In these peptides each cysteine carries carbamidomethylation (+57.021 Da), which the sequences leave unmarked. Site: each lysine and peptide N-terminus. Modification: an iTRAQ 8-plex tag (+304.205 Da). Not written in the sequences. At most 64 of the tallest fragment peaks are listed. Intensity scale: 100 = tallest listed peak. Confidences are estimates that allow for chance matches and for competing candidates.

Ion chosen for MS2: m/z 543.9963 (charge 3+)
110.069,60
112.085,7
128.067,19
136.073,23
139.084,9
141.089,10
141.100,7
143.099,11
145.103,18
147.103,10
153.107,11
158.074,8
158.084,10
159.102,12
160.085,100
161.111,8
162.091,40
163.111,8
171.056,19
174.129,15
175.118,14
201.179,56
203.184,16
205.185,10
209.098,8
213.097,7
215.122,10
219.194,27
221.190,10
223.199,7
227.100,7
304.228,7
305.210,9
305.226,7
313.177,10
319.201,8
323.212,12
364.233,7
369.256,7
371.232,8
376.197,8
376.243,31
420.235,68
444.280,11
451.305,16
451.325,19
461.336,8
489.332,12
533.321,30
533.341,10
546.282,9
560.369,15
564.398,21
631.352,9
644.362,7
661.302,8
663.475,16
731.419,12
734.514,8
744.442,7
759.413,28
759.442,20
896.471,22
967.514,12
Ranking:
1) DLPEHAVLK | firm
Chemical formula: C60[13C]14H124N18[15N]2O20; Error: -2.5 ppm; Explained intensity: 29%; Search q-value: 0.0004; Source protein: Heterogeneous nuclear ribonucleoprotein U (Hnrnpu, Q8VEK3); Position in protein: 603-611; Neutral mass: 1628.967 Da; Residues the ladder does not order: P3-E4
Marked peaks:
m/z 451.325: y1
m/z 564.398: y2
m/z 663.475: y3
m/z 734.514: y4
m/z 420.235: b1
m/z 533.321: b2
m/z 759.413: b4
m/z 896.471: b5
m/z 967.514: b6
m/z 731.419: a4
m/z 110.069: imm H
m/z 305.210: whole tag

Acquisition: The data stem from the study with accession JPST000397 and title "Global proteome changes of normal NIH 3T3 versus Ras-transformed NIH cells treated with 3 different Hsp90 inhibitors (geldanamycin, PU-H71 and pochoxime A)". The sample under study is from Mus musculus. Sample conditions: material: cultured fibroblast cells; time: 24 h treatment; medium: DMEM with 10% fetal bovine serum; mixed in run: normal NIH-3T3 and Ras-transformed NIH-3T3 cells treated with vehicle (DMSO), geldanamycin, PU-H71 or pochoxime A. Cleaved with trypsin. Instrument | TripleTOF 5600.